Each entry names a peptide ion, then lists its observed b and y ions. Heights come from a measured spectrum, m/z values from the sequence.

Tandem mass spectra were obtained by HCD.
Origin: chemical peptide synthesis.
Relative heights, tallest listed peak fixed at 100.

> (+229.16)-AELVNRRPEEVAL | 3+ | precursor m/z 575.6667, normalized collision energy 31
132.102,92(y1) 203.139,92(y2) 430.250,67(b2) 431.250,33(y4)
456.777,25(b6++) 534.827,75(b7++) 543.334,58(b3) 647.875,25(b9++)
648.375,100(y11++) 712.396,50(b10++) 712.896,25(y12++) 761.931,33(b11++)
813.446,33(y7)

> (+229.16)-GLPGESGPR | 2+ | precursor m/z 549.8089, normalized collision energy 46
175.119,28(y1) 272.172,16(y2) 287.192,100(b1) 329.193,12(y3)
400.276,100(b2) 416.225,66(y4) 497.328,3(b3) 545.268,4(y5)
554.350,34(b4) 602.289,7(y6) 683.393,28(b5) 699.342,43(y7)
770.425,15(b6) 812.426,6(y8) 827.446,12(b7)